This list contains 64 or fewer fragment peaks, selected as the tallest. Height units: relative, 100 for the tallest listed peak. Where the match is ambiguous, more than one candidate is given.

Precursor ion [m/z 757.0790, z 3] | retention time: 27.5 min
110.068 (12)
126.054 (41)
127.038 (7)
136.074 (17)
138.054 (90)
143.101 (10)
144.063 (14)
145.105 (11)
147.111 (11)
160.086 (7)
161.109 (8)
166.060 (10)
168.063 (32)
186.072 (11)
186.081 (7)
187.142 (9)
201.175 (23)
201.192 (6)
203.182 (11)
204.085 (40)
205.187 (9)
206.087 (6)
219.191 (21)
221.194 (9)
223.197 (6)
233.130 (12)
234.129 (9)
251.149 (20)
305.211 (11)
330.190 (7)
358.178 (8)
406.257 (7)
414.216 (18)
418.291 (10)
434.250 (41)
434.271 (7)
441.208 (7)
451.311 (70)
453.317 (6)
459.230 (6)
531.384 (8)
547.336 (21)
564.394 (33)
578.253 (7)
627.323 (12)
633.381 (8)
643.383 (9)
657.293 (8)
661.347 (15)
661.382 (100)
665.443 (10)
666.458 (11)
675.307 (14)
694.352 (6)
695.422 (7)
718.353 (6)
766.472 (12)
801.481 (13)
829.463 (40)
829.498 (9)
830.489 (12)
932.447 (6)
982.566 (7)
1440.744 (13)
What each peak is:
y1 +K[iTRAQ8plex]	451.311
y2 +L	564.394
y3 +M	695.422
y4 +A	766.472
y6 +TD	982.566
y10	1440.744
b1 +[iTRAQ8plex]-E	434.250
b2 +L	547.336
b3 +N	661.382
b5 +PA	829.463
b3-H2O	643.383
a1	406.257
a3	633.381
imm Y	136.074
cleaved tag	305.211
Interpretation: [iTRAQ8plex]-ELNPAPPYTTDAMLK[iTRAQ8plex]
Certainty: 99%
Precursor error: -5.9 ppm; Backbone bonds with an ion: 9 of 14; Source protein: Reverse gyrase (rgy, A0A097QUC2); Position in protein: 921-935; Observed mass: 2268.215 Da

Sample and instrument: Sampled organism(s): Thermococcus eurythermalis. Recorded for this sample: strain: A501; material: cells; medium: Thermococcales rich medium; genome: CP008887-CP008888. Protease: trypsin. The instrument used was TripleTOF 5600.